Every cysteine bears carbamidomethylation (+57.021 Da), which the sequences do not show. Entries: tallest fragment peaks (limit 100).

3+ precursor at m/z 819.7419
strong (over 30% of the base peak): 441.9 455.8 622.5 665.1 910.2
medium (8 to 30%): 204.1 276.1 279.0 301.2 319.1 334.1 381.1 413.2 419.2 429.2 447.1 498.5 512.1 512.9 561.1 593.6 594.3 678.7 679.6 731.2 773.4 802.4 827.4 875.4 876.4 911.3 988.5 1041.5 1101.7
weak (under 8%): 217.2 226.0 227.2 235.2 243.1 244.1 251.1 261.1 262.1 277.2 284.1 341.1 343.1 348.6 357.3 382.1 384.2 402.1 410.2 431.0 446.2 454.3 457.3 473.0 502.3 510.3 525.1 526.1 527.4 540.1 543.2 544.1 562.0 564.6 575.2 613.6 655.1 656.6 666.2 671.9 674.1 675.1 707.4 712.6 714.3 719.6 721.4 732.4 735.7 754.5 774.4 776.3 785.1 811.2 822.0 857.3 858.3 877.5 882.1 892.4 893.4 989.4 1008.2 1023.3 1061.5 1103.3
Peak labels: y2 = 204.1 | y3 = 319.1 | y4 = 447.1 | y5 = 561.1 | y7 = 731.2 | y9 = 875.4 | y10 = 988.5 | y11 = 1101.7 | b7 = 773.4 | b8 = 910.2 | b8²⁺ = 455.8 | b9 = 1023.3 | b9²⁺ = 512.1 | b10²⁺ = 593.6 | b11²⁺ = 622.5 | b12²⁺ = 678.7 | y3-H2O = 301.2 | y4-H2O = 429.2 | y5 iso1 = 562.0 | y9 iso1 = 876.4 | b8 iso1 = 911.3 | y10 iso1 = 989.4
Best match: DAEADRDHIYGIIIGSGINQDGK, secure, 99%
Calculated monoisotopic mass: 2456.1932 Da | Intensity explained: 43% | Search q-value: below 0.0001 | Protein: Polyketide synthase PksL (pksL, Q05470) | Position in protein: 3117-3139 | Stretches of unproven order: D1-D7, G15-S16, G17-I18, G22-K23

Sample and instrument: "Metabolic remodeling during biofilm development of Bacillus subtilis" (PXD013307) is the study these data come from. The sample originates from Bacillus subtilis subsp. subtilis NCIB 3610 = ATCC 6051 = DSM 10. Recorded for this sample: strain: NCIB 3610; material: pellicle biofilm cells; time: 32 h. The protein sample was treated with trypsin for digestion. The technique used to fragment the peptides was HCD. The fragment scans are low resolution (about ±0.5 m/z).